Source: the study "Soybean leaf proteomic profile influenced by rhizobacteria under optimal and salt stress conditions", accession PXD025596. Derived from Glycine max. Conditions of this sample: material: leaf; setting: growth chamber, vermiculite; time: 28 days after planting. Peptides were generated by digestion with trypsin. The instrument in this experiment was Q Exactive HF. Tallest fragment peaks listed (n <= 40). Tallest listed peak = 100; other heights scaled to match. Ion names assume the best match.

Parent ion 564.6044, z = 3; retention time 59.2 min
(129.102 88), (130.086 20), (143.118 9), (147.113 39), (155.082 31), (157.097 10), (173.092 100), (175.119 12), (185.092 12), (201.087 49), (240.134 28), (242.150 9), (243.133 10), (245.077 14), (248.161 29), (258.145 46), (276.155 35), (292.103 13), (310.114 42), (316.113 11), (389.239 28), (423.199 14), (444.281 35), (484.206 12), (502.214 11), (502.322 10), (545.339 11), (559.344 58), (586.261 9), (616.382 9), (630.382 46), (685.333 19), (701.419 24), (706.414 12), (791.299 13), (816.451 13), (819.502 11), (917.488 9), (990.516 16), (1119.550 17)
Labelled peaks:
* 147.113 = y1 +K
* 276.155 = y2 +E
* 389.239 = y3 +I
* 502.322 = y4 +L
* 559.344 = y5 +G
* 630.382 = y6 +A
* 701.419 = y7 +A
* 816.451 = y8 +D
* 990.516 = y10 +SS
* 1119.550 = y11 +E
* 201.087 = b2 +AE
* 316.113 = b3 +D
* 129.102 = y1-H2O
* 130.086 = y1-NH3
* 258.145 = y2-H2O
* 173.092 = a2
* 242.150 = int(AGL)
* 243.133 = int(IE)
* 245.077 = int(ED)
* 502.214 = int(EDEK)
Possible peptides:
* AEDEKESSDAAGLIEK (confident)
Precursor error: +1.0 ppm
Share of listed intensity explained: 65%
Backbone bonds with an ion: 12 of 15
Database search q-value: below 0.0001
Species: Glycine max
Measured neutral mass: 1690.791 Da
Order not fixed by the main ion series: A1-E2, E4-K5